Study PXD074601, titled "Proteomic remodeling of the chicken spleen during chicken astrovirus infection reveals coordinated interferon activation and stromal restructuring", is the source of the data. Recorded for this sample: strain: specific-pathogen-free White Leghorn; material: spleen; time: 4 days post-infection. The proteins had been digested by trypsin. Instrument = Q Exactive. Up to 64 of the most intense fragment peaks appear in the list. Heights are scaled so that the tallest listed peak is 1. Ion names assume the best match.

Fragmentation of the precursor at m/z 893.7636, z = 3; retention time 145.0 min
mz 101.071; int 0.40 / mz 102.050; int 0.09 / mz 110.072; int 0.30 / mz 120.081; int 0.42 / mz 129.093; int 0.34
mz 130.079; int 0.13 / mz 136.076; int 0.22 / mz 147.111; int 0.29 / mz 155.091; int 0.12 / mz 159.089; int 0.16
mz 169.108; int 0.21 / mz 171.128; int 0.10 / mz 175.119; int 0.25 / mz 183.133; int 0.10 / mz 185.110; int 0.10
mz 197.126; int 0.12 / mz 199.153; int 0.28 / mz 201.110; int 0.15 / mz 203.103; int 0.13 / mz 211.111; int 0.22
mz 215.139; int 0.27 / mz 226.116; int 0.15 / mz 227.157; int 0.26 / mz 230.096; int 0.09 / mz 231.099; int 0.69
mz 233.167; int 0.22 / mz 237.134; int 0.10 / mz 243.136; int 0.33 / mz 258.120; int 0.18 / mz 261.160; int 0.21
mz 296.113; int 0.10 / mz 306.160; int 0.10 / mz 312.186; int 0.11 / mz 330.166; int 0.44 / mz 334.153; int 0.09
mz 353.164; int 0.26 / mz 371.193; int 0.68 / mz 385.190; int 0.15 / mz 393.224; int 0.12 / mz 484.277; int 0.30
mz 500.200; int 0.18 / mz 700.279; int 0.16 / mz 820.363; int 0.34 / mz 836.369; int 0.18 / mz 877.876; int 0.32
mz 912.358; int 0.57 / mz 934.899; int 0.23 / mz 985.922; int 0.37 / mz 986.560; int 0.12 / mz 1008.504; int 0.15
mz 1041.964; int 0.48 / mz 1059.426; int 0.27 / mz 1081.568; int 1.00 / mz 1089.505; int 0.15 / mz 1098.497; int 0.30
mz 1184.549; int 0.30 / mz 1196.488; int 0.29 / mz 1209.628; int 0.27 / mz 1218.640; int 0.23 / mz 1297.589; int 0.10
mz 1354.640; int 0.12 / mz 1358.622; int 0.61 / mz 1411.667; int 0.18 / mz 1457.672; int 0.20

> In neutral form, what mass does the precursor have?
2678.269 Da, from (m/z − 1.00728) × 3.

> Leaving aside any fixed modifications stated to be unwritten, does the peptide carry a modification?
Yes, the following: deamidation on N9 and methylthio (MMTS) blocking on C23.

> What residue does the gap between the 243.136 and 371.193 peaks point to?
Measured gap 128.057 versus residue mass 128.059: a match to glutamine (Q).

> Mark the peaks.
101.07 = imm. Q, 110.07 = imm. H, 120.08 = imm. F, 147.11 = y1, 215.14 = a2, 243.14 = b2, 296.11 = y2, 371.19 = b3, 484.28 = b4, 500.20 = y4, 700.28 = y6, 820.36 = y15++, 877.88 = y16++, 912.36 = y8, 934.90 = y17++, 1041.96 = y19++, 1059.43 = y9, 1089.51 = y20-H2O++, 1098.50 = y20++, 1196.49 = y10

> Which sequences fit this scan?
LEQLILTNN(+0.98)GISSVHFPDAEFGC(+45.99)K
Match confidence: 95%

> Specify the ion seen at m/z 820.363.
m/z 820.363 corresponds to y15++, i.e. the last 15 residues (GISSVHFPDAEFGCK), charge 2+.